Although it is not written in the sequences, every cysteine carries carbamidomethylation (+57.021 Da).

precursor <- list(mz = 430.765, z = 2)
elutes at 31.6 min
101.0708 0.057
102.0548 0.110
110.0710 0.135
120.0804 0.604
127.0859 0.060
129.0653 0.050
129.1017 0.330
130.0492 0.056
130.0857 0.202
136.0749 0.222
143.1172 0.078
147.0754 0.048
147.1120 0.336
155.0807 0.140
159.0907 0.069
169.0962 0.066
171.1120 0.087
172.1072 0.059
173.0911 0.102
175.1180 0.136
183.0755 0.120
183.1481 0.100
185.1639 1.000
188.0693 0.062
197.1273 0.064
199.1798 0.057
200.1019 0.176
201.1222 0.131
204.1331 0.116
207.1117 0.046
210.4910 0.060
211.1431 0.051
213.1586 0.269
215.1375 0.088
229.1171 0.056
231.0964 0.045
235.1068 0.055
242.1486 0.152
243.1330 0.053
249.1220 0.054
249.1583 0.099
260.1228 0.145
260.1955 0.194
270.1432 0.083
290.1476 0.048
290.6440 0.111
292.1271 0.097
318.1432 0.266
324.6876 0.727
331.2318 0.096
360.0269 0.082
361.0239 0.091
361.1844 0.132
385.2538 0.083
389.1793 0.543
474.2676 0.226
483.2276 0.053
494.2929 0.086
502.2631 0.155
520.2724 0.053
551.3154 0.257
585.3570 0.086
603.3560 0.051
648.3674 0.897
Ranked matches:
* VLPGYALK, near certain
Chemical formula: C42H69N9O10
Explained intensity: 59%
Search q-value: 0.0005
Source protein: beta-N-acetylhexosaminidase (LOC116300351, A0A6P8IF06)
Location: 93-100
Cleavage: one end was not made by the enzyme
Assignments: 147.11 = y1, 260.20 = y2, 331.23 = y3, 494.29 = y4, 551.32 = y5, 648.37 = y6, 324.69 = y6^2+, 213.16 = b2, 129.10 = y1-18, 130.09 = y1-17, 185.16 = a2, 127.09 = internal PG-28, 155.08 = internal PG, 183.15 = internal LP-28, 207.11 = internal YA-28, 211.14 = internal LP, 235.11 = internal YA, 292.13 = internal GYA, 318.14 = internal PGY, 389.18 = internal PGYA, 502.26 = internal PGYAL, 136.07 = immonium Y

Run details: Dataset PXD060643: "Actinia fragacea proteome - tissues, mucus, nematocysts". The sample was prepared from Actinia fragacea. Conditions of this sample: extract: SDT buffer protein extract, trypsin digest. Protease: trypsin. The instrument was Q Exactive HF, and the fragmentation method was HCD.